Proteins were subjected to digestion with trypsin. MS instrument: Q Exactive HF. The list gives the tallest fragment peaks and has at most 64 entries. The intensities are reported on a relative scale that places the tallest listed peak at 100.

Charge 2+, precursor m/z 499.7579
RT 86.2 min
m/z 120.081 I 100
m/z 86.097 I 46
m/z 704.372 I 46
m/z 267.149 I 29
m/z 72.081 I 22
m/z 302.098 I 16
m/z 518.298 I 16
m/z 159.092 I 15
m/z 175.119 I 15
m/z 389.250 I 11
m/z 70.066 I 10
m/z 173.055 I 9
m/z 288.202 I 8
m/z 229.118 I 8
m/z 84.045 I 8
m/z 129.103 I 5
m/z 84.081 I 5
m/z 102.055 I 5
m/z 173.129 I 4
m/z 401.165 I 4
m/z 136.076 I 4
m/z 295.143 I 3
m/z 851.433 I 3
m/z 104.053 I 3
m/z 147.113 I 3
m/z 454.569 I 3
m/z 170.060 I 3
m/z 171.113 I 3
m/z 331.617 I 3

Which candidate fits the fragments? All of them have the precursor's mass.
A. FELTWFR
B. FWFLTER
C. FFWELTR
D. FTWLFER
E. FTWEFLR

Choose C, FFWELTR.

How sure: very high
Fragment matches: 84.045 -> imm E-H2O | 86.097 -> imm L/I | 102.055 -> imm E | 120.081 -> imm F | 159.092 -> imm W | 175.119 -> y1 | 267.149 -> a2 | 295.143 -> b2 | 389.250 -> y3 | 518.298 -> y4 | 704.372 -> y5 | 851.433 -> y6